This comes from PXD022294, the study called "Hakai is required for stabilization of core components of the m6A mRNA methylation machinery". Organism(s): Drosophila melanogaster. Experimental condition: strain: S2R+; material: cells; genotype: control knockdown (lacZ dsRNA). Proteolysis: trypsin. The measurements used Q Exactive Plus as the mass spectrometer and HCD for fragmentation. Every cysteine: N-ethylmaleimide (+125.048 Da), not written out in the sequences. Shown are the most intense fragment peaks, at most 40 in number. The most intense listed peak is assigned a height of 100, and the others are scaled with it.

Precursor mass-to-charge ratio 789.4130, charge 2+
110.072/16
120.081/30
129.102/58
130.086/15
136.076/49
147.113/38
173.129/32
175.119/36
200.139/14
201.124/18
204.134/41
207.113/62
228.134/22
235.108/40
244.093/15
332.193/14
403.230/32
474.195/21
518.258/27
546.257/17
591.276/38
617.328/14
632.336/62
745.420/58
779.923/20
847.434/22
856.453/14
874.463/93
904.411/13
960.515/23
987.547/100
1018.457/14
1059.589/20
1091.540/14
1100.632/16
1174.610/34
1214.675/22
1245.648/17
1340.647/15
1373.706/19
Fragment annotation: 147.113 (y1) | 632.336 (y6) | 745.420 (y7) | 874.463 (y8) | 987.547 (y9) | 1100.632 (y10) | 1214.675 (y11) | 235.108 (b2) | 591.276 (b5) | 129.102 (y1-H2O) | 130.086 (y1-NH3) | 856.453 (y8-H2O) | 207.113 (a2) | 200.139 (internal NL-CO) | 228.134 (internal NL) | 244.093 (internal EN) | 136.076 (immonium Y)
Leading candidate: AYENLLELGNSNIK (confidence 99%)
Modified residues: none
Molecular formula: C69H112N18O24
Calculated mass: 1576.8097 Da
Matched intensity: 59%
Protein's organism: Drosophila melanogaster
Precursor neutral mass: 1576.811 Da
Residues the ladder does not order: A1-Y2, G9-I13